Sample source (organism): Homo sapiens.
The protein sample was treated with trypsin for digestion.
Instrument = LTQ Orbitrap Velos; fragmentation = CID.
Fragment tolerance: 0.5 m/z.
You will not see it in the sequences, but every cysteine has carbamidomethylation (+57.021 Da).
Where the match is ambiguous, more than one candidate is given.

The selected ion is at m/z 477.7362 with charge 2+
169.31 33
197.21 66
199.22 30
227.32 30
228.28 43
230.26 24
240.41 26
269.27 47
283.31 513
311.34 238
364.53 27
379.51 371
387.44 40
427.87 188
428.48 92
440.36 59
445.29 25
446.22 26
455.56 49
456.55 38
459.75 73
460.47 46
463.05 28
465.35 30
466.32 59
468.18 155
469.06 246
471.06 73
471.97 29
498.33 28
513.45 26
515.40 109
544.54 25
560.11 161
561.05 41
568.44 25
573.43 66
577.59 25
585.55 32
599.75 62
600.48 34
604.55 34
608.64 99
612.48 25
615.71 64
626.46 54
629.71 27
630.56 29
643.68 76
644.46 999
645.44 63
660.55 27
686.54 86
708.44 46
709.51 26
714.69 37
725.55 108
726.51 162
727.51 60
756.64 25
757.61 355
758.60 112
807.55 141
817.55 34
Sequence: FYEQFSK[+6.0201]
P(correct): 95%
Competing matches: -
Mods: a heavy SILAC label on K7 | Elemental formula: C40[13C]6H61N9O13 | Monoisotopic mass: 953.4590 Da | Bonds covered: 5 of 6 | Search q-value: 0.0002 | Taxon: Homo sapiens | Order not fixed by the main ion series: S6-K7
Fragment annotation:
169.31 33 ?
197.21 66 ?
199.22 30 ?
227.32 30 ?
228.28 43 ?
230.26 24 ?
240.41 26 y2
269.27 47 ?
283.31 513 a2
311.34 238 b2
364.53 27 ?
379.51 371 ?
387.44 40 y3
427.87 188 ?
428.48 92 ?
440.36 59 b3
445.29 25 ?
446.22 26 ?
455.56 49 ?
456.55 38 ?
459.75 73 ?
460.47 46 ?
463.05 28 ?
465.35 30 ?
466.32 59 ?
468.18 155 ?
469.06 246 precursor-H2O^2
471.06 73 ?
471.97 29 ?
498.33 28 y4-NH3
513.45 26 ?
515.40 109 y4
544.54 25 ?
560.11 161 ?
561.05 41 ?
568.44 25 b4
573.43 66 ?
577.59 25 ?
585.55 32 ?
599.75 62 ?
600.48 34 ?
604.55 34 ?
608.64 99 ?
612.48 25 ?
615.71 64 ?
626.46 54 y5-H2O
629.71 27 ?
630.56 29 ?
643.68 76 ?
644.46 999 y5
645.44 63 y5 M+1
660.55 27 ?
686.54 86 ?
708.44 46 ?
709.51 26 ?
714.69 37 ?
725.55 108 ?
726.51 162 ?
727.51 60 ?
756.64 25 ?
757.61 355 ?
758.60 112 ?
807.55 141 y6
817.55 34 ?